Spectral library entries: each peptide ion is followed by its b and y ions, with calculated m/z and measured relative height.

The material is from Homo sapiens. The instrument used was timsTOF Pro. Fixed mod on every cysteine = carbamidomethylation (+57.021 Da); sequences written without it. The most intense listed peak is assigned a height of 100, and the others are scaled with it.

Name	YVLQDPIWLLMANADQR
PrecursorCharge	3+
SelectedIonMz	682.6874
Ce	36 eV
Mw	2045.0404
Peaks
[603.284, 100] y5
[303.178, 87] y2
[829.445, 78] b7
[489.242, 74] y4
[1031.530, 65] y9
[892.462, 52] y15++
[805.362, 47] y7
[1241.693, 36] b10
[674.322, 35] y6
[918.446, 28] y8

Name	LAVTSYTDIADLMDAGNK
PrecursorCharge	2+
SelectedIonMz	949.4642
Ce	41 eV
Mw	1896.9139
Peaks
[851.415, 100] b8
[635.282, 74] y6
[635.340, 68] b6
[504.241, 67] y5
[1394.687, 61] b13
[389.214, 60] y4
[284.197, 51] b3
[385.245, 45] b4
[472.277, 34] b5
[1047.514, 34] y10
[934.430, 33] y9
[964.499, 32] b9
[748.366, 30] y7
[1162.541, 22] y11
[1263.589, 21] y12
[1263.647, 20] b12
[863.393, 19] y8
[1150.563, 19] b11

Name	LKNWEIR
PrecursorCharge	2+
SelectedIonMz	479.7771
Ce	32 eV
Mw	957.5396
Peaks
[717.368, 100] y5
[288.203, 41] y2
[845.463, 39] y6
[603.325, 22] y4
[417.246, 21] y3
[671.351, 8] b5

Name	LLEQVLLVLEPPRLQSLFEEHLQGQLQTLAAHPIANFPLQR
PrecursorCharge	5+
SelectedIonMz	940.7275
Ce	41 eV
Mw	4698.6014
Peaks
[1055.600, 100] y9
[528.303, 91] y9++
[583.345, 70] b5
[1052.077, 52] y19++
[696.429, 51] b6
[845.463, 47] y7
[227.175, 27] b2